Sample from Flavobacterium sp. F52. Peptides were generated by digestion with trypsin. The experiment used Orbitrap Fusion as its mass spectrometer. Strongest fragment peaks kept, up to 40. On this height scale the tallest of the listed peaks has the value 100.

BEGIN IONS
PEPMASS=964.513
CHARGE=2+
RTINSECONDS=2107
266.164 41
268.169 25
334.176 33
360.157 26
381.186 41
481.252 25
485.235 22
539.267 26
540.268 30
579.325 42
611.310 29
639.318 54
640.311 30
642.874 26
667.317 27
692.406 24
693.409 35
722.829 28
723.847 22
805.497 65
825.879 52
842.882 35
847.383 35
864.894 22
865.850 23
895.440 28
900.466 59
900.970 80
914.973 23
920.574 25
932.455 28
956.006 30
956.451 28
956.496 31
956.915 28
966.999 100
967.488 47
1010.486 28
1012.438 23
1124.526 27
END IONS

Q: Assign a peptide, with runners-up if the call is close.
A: KHDVVLILDEVQSGYGR
Posterior probability: 99%

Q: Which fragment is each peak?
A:
  266.164 b2
  381.186 b3
  539.267 y5
  579.325 b5
  667.317 y6
  692.406 b6
  805.497 b7
  895.440 y8
  900.466 y16 2+
  900.970 y16 2+ isotope
  956.006 precursor-NH3 2+

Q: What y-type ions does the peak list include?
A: y5, y6, y8 and y16.

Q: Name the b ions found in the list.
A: b2, b3, b5, b6 and b7.

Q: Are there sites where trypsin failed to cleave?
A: The count is 1, after K1.

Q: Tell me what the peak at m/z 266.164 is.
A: The peak at m/z 266.164 belongs to b2, i.e. the first 2 residues (KH), charge 1+.